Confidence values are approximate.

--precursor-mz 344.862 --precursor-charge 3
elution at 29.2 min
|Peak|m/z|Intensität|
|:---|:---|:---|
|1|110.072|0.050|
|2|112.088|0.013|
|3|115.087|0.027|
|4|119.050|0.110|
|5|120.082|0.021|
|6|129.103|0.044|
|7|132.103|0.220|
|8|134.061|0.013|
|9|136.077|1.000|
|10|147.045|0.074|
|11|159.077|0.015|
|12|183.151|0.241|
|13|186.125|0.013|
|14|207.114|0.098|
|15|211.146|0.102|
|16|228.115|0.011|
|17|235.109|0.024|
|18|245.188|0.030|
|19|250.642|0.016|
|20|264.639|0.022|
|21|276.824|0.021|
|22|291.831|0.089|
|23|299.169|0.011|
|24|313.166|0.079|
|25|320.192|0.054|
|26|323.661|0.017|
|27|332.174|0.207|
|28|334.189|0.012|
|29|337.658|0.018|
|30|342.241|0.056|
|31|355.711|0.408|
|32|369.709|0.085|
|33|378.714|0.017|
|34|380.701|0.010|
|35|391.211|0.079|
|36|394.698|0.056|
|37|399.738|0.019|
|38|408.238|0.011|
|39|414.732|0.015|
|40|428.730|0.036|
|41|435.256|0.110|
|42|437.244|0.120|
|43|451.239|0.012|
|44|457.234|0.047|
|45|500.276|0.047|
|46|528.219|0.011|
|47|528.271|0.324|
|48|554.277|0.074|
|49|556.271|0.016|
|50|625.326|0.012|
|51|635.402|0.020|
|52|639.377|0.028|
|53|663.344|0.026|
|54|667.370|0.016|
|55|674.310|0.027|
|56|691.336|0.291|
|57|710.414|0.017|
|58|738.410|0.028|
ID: YAYRHPLI
Estimated confidence: 99%
Mods: none | Molecular formula: C50H73N13O11 | Calculated mass: 1031.5553 Da | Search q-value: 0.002 | Protein: Gamma-adducin (ADD3, Q9UEY8) | Observed mass: 1031.564 Da | Residues the ladder does not order: none
Annotation: 132.103 y1+, 245.188 y2+, 342.241 y3+, 635.402 y5+, 399.738 y6++, 435.256 y7++, 235.109 b2+, 554.277 b4+, 691.336 b5+, 394.698 b6++, 451.239 b7++, 674.310 b5-NH3+, 337.658 b5-NH3++, 207.114 a2+, 663.344 a5+, 183.151 internal-PL-CO, 211.146 internal-PL, 391.211 internal-AYR, 457.234 internal-YRH, 528.271 internal-AYRH, 110.072 H immonium, 112.088 R-NH3 immonium, 136.077 Y immonium

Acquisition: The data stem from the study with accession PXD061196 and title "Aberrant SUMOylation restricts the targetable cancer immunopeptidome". Taxon: Homo sapiens. Sample conditions: strain: Karpas-1106P; material: cells (cell line); health: primary mediastinal large B-cell lymphoma; extract: HLA class-I bound peptides (W6/32 immunopurification). Peptides analyzed as is, no protease digest. Mass spectrometer: Q Exactive. Fragmentation method: HCD.